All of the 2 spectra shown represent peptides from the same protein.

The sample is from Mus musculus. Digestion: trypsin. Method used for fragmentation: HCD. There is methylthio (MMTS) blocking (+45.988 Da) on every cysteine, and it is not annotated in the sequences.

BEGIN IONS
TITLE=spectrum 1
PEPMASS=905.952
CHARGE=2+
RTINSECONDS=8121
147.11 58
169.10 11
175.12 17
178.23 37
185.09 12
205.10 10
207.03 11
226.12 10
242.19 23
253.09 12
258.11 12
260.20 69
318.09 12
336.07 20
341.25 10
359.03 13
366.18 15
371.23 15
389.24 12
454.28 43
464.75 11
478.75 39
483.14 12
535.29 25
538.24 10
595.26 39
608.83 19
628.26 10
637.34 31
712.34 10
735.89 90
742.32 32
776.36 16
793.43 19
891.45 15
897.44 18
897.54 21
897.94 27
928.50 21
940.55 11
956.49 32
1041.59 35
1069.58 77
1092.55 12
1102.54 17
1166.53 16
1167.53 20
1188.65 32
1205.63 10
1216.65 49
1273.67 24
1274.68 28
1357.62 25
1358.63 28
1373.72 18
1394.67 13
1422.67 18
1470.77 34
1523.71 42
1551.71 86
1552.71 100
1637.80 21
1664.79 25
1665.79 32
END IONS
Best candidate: SPLRPQNYLFGCELK
Confidence: 0.99
Matched peaks:
147.11: y1
260.20: y2
389.24: y3
538.24: y4
595.26: y5
742.32: y6
1357.62: y11
185.09: b2
454.28: b4
793.43: b7
956.49: b8
478.75: b8 2+
1069.58: b9
535.29: b9 2+
1216.65: b10
608.83: b10 2+
1273.67: b11
637.34: b11 2+
1422.67: b12
1551.71: b13
776.36: b13 2+
1664.79: b14
242.19: y2-H2O
371.23: y3-H2O
928.50: a8
1041.59: a9
1188.65: a10
1394.67: a12
1523.71: a13
897.44: precursor-NH3 2+
205.10: internal FG
207.03: internal GC
226.12: internal PQ
336.07: internal GCE
483.14: internal FGCE
897.94: precursor-NH3 2+ isotope
1274.68: b11 isotope
1358.63: y11 isotope
1552.71: b13 isotope
1665.79: b14 isotope

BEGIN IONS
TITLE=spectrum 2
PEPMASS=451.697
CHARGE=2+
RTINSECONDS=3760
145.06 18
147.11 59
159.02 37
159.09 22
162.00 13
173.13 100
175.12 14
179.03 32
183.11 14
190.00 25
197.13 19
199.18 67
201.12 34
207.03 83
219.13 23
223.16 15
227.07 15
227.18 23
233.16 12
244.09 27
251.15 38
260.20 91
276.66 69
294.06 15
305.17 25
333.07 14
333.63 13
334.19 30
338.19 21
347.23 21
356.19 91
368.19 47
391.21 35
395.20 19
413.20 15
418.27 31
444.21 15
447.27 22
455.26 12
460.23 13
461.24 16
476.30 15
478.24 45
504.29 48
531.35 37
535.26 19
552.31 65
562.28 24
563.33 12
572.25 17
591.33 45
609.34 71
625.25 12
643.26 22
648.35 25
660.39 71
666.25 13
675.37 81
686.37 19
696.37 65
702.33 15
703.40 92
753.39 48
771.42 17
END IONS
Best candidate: CGSGPVHIS
Confidence: 0.99
Matched peaks:
219.13: y2
356.19: y3
455.26: y4
552.31: y5
276.66: y5 2+
609.34: y6
305.17: y6 2+
696.37: y7
753.39: y8
207.03: b2
294.06: b3
201.12: y2-H2O
591.33: y6-H2O
368.19: y8-H2O 2+
333.07: b4-H2O
666.25: b7-H2O
333.63: b7-H2O 2+
179.03: a2
334.19: internal PVH
391.21: internal GPVH
447.27: internal PVHI

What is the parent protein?
Nucleophosmin (Npm1, Q61937).

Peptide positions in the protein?
SPLRPQNYLFGCELK (10-24), CGSGPVHIS (104-112).

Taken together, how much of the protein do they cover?
The peptides cover 24 of the 292 residues, i.e. 8%.